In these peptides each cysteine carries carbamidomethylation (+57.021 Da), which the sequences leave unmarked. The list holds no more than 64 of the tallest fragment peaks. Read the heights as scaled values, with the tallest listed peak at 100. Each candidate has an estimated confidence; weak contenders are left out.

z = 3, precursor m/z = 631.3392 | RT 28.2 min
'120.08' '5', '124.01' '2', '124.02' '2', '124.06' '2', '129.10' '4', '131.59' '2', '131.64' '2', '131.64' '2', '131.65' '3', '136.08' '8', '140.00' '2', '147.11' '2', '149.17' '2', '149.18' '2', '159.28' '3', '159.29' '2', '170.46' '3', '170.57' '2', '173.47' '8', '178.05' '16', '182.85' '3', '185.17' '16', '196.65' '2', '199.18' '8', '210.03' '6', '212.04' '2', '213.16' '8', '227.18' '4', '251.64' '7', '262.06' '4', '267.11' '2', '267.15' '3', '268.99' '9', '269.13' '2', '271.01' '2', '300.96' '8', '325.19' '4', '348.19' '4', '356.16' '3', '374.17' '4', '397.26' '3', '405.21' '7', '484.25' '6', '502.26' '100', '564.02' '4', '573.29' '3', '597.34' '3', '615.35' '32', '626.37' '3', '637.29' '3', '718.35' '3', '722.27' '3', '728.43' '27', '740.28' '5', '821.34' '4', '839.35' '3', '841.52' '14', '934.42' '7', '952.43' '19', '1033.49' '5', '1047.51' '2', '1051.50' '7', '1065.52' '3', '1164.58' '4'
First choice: LVSDGTYTDVLIIPGGGSK (confident)
Modified residues: none | Elemental formula: C84H138N20O29 | Precursor mass error: +1.0 ppm | Share of listed intensity explained: 68% | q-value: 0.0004 | Protein: Beta-ketoacyl-[acyl-carrier-protein] synthase III (fabH, Q1PYH3) | Location: 191-209 | Species: Kuenenia stuttgartiensis | Order taken from the database: L1-V2, S3-T6, Y7-D9, G16-S18
Annotation:
y1-H2O: 129.10
Y immonium: 136.08
y1: 147.11
a2: 185.17
internal-LI-CO: 199.18
b2: 213.16
internal-LI: 227.18
y6(2+): 251.64
internal-PGGG: 269.13
internal-IPGG: 325.19
y4: 348.19
internal-PGGGS: 356.16
y5: 405.21
y6-H2O: 484.25
y6: 502.26
b6: 573.29
y7-H2O: 597.34
y7: 615.35
b7-H2O: 718.35
y8: 728.43
y9: 841.52
b9-H2O: 934.42
b9: 952.43
b10-H2O: 1033.49
b10: 1051.50
b11: 1164.58

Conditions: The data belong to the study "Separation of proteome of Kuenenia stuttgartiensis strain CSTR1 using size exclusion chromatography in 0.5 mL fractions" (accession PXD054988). The sample analysed here came from Candidatus Kuenenia stuttgartensis. Experimental condition: run type: fraction series; strain: CSTR1; material: cell extract; extract: size exclusion fraction F18 (0.5 mL); fraction: F18. For digestion, trypsin was used. Fragmentation by HCD; spectra measured on Orbitrap Fusion.